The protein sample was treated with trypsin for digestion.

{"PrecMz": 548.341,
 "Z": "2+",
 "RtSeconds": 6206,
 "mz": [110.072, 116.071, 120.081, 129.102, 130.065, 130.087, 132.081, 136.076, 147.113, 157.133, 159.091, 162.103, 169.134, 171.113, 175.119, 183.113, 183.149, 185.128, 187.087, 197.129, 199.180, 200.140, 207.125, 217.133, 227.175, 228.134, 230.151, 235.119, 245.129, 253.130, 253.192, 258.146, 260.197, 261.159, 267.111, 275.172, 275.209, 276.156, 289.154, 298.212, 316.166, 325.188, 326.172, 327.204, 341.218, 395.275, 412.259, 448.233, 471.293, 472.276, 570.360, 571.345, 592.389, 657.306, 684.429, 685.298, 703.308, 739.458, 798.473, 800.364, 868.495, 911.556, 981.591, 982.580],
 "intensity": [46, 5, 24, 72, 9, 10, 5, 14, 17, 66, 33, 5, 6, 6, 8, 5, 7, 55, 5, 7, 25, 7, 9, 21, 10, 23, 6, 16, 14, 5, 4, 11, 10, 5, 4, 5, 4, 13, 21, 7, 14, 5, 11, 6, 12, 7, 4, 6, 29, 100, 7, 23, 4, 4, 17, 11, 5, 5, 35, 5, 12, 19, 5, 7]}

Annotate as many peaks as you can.
y1 = 147.113, y2 = 276.156, y4 = 472.276, y5 = 571.345, y6 = 684.429, y7 = 798.473, y8 = 911.556, b2 = 185.128, b3 = 298.212, b4 = 412.259, y1-18 = 129.102, y1-17 = 130.087, y2-18 = 258.146, a2 = 157.133, int PVQ[Deamidated] = 326.172, int NLV = 327.204, int LLN = 341.218

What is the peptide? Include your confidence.
ALLNLVPVQ[Deamidated]K
Probability: 98%